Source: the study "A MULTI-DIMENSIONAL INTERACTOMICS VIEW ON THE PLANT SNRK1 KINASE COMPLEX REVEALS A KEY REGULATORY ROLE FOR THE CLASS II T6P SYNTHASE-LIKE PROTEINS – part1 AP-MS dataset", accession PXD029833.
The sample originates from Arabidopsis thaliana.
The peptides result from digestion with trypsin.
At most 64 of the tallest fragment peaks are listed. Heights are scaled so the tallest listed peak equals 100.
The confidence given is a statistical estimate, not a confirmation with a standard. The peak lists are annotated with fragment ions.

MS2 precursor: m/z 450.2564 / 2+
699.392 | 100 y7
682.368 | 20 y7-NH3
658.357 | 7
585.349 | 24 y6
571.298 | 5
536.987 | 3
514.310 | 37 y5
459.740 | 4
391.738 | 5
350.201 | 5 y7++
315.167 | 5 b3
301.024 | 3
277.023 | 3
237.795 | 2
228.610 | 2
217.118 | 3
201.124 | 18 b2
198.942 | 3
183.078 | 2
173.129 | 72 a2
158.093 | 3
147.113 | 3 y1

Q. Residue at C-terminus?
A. Lysine (K).

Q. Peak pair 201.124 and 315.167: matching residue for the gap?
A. The gap equals 114.043 and corresponds to asparagine (N), which has a residue mass of 114.043.

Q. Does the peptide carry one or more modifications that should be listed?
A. No, nothing to report.

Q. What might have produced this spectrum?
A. TVNAGGRPK, probability 0.95

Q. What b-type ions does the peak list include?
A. b2 and b3.

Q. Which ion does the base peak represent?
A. Identity of m/z 699.392: y7 - the last 7 residues (NAGGRPK), charge 1+.